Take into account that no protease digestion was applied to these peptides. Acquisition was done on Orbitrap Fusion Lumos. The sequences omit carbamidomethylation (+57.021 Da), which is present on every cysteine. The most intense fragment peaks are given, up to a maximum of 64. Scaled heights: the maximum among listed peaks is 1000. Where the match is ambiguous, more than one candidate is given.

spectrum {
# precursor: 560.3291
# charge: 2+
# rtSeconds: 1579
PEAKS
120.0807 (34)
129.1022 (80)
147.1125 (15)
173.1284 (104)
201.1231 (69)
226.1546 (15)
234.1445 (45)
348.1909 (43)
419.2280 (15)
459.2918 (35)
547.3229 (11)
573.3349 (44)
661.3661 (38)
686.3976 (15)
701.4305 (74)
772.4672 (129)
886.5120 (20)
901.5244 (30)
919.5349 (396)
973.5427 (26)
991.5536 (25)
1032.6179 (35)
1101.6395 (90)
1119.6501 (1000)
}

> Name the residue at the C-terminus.
K, that is, lysine.

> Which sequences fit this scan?
1) SLFAKNPKSK 99%

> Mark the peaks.
y(1) 147.1125, y(2) 234.1445, y(4) 459.2918, y(5) 573.3349, y(6) 701.4305, y(7) 772.4672, y(8) 919.5349, y(9) 1032.6179, b(2) 201.1231, b(3) 348.1909, b(4) 419.2280, b(5) 547.3229, b(6) 661.3661, b(8) 886.5120, b(9) 973.5427, y(1)-18 129.1022, y(8)-18 901.5244, a(2) 173.1284, parent 1119.6501, internal PK 226.1546, imm F 120.0807

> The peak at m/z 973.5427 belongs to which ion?
That's b(9) at m/z 973.5427, in other words the first 9 residues (SLFAKNPKS), charge 1+.

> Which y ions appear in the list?
y1, y2, y4, y5, y6, y7, y8 and y9.

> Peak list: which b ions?
b2, b3, b4, b5, b6, b8 and b9.